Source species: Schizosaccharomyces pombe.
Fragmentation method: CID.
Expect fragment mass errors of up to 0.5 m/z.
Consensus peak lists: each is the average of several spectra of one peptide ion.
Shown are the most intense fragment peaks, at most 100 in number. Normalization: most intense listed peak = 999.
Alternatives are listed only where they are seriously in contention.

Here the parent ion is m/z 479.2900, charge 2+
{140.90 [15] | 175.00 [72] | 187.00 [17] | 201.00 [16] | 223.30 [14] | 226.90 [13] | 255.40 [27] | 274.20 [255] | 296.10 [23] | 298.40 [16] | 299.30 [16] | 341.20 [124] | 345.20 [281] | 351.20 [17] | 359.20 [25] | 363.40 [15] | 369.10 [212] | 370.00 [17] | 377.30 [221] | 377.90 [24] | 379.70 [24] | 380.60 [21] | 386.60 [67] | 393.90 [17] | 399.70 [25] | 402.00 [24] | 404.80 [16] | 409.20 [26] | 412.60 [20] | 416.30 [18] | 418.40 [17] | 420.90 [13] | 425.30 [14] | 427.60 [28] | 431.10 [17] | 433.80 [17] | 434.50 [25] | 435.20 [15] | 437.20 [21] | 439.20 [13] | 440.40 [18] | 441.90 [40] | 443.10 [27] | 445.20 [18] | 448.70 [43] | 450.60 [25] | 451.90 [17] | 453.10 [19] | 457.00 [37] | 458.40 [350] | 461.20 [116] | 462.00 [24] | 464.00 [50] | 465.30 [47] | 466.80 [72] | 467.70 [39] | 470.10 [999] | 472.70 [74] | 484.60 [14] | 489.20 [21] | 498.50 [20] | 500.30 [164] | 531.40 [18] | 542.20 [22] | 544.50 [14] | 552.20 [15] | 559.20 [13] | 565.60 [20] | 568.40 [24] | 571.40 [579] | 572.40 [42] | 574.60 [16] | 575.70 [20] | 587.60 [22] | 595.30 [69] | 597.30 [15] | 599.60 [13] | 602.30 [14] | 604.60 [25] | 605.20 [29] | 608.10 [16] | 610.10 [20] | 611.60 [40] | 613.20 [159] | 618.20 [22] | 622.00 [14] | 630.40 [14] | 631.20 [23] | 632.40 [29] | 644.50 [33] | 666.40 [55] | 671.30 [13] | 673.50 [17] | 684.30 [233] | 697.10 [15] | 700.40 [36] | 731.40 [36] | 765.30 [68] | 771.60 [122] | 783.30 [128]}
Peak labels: y1 +R (175.00), y3 +AV (345.20), y4 +L (458.40), y5 +I (571.40), y7 +SL (771.60), b5 (500.30), b6 +L (613.20), b8 +AV (783.30), y7-H2O^2+ (377.30), b4-H2O (369.10), b6-H2O (595.30), y2 or b3 (274.20), b7 or y6 (684.30), prec-H2O^2+ (470.10), b4-H2O 13C (370.00), y5 13C (572.40)
Peptide: ADSLILAVR
Certainty: 99%
Competing matches: -
Mods: none
Theoretical neutral mass: 956.5655 Da
Bonds covered: 5 of 8
Protein: Putative aminopeptidase C13A11.05 (SPAC13A11.05, Q09735)
Location: 31-39
Organism: Schizosaccharomyces pombe
Residues the ladder does not order: A1-D2, S3-L4, A7-V8